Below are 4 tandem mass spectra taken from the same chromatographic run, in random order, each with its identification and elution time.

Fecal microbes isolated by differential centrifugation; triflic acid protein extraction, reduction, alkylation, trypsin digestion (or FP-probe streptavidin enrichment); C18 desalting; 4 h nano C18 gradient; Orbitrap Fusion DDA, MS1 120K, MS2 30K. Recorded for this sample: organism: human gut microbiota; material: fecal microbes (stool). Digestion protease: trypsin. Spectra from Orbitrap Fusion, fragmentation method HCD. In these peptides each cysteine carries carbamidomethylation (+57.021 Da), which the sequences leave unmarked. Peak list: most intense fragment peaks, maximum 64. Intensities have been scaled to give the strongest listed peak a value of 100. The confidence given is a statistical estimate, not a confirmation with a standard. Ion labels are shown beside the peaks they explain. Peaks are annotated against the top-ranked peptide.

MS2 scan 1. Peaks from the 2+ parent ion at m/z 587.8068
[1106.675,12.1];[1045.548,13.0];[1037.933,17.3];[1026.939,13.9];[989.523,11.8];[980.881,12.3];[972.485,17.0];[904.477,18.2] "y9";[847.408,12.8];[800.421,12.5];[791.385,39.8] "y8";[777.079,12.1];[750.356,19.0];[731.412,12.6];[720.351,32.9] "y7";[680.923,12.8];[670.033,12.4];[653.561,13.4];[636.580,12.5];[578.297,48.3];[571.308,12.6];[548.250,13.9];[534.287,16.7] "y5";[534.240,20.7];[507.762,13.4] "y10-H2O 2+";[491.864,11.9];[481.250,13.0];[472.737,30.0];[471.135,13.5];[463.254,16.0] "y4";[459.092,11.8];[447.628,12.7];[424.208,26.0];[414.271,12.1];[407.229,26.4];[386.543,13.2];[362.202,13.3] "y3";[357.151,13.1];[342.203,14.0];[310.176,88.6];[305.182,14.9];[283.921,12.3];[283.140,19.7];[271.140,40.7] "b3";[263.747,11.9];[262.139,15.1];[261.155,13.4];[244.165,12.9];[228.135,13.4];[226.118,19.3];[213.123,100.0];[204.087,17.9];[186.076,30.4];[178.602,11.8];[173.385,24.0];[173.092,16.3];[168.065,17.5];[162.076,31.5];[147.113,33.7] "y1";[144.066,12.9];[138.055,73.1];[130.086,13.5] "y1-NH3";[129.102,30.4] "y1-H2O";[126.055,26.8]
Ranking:
- AAQLAGEATQSK: 99%
RT: 12.2 min

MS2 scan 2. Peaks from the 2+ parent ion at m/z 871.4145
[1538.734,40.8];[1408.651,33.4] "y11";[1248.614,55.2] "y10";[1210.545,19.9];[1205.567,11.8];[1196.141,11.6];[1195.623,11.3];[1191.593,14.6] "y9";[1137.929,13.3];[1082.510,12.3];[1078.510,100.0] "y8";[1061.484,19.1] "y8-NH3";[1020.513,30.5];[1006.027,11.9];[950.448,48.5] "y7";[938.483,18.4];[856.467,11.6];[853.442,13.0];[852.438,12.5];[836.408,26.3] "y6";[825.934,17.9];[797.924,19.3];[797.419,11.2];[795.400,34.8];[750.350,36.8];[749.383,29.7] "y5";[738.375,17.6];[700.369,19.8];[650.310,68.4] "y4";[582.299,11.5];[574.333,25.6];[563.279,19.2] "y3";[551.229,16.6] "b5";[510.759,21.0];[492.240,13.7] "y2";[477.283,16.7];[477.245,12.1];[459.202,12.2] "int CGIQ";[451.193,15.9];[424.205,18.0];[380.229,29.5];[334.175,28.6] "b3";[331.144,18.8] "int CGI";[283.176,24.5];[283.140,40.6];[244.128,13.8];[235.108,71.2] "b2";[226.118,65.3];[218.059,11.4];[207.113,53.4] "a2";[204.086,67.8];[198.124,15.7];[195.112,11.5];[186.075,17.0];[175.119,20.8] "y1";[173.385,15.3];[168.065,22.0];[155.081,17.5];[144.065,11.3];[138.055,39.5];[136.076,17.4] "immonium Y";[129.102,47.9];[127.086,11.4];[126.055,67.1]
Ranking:
- AYVCGIQNSVSAN[+203.0794]R: 90%
RT: 60.2 min

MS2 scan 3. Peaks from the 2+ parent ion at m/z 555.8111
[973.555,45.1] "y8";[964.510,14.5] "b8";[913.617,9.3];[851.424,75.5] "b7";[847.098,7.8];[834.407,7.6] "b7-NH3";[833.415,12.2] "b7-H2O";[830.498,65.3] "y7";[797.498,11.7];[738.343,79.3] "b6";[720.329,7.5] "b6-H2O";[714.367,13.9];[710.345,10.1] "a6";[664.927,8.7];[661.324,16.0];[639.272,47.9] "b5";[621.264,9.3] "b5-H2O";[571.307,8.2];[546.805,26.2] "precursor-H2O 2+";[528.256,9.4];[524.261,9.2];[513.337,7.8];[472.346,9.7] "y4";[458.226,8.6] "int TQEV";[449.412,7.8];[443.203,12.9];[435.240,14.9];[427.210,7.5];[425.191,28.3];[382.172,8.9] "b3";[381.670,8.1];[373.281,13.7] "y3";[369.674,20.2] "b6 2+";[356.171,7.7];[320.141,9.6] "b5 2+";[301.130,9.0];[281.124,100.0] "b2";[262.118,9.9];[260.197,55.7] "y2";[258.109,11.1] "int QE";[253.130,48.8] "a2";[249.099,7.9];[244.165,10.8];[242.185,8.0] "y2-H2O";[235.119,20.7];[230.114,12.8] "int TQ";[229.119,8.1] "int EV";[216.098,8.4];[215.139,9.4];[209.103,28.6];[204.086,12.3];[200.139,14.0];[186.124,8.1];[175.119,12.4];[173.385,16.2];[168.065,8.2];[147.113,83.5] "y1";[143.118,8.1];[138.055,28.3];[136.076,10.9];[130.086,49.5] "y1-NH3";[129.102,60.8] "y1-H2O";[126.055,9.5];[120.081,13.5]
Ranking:
- HE[+14.0157]TQEVLIK: 90%
RT: 25.6 min

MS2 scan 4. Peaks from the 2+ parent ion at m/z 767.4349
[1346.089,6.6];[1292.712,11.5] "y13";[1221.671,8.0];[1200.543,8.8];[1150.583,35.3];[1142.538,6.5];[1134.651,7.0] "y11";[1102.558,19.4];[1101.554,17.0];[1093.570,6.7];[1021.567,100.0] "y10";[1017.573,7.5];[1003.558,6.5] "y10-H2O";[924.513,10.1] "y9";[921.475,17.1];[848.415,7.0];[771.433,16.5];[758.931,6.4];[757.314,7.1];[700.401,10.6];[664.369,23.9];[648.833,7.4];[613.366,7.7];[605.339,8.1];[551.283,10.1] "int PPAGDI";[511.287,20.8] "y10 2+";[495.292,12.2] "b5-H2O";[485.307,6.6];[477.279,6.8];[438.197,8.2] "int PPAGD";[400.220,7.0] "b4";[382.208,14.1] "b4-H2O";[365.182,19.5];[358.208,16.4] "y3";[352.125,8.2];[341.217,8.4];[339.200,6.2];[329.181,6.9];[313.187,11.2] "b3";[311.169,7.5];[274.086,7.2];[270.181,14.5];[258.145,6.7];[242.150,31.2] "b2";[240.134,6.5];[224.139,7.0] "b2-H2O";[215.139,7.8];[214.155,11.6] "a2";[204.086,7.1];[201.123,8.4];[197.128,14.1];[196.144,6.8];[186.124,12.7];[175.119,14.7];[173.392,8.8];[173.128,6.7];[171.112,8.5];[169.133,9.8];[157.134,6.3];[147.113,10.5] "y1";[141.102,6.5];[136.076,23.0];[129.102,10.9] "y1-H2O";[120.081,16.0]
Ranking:
- QLASLPPAGDILPNK: 99%
RT: 122.6 min